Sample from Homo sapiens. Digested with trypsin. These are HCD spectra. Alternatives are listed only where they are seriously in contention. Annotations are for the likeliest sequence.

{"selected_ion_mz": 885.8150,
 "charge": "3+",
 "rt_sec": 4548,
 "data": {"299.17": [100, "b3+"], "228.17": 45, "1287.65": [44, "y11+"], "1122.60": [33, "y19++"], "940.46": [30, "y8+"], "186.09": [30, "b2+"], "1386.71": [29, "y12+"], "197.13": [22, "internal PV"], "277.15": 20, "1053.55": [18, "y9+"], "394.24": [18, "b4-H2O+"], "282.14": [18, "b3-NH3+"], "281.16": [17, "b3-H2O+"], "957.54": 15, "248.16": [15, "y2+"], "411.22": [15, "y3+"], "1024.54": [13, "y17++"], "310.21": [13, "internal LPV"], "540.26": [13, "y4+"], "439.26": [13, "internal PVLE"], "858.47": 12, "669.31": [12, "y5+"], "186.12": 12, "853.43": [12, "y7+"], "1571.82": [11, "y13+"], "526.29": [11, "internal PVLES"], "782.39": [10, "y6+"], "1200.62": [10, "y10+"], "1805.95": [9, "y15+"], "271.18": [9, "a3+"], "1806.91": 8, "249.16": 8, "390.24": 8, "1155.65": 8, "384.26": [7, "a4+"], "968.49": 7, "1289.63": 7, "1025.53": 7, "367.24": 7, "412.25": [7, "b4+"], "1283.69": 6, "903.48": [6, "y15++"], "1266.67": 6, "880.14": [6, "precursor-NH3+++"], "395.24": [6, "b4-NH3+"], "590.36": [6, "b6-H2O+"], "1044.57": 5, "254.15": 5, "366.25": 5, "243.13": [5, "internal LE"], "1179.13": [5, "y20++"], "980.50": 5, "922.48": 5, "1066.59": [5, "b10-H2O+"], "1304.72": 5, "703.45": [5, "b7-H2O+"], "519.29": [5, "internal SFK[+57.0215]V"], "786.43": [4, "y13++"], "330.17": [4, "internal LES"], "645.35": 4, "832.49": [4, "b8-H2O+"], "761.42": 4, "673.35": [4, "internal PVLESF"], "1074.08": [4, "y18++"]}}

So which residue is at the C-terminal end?
Residue: lysine (K).

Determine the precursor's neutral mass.
Applying (m/z − 1.00728) × 3 yields 2654.423 Da.

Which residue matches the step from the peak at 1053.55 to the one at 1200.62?
The gap is 147.07, which matches phenylalanine (F), residue mass 147.07.

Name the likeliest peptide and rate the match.
QGLLPVLESFK[+57.0215]VSFLSALEEYTK (confidence 90%)

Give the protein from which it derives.
Apolipoprotein A-I (APOA1, P02647), residues 240 to 262.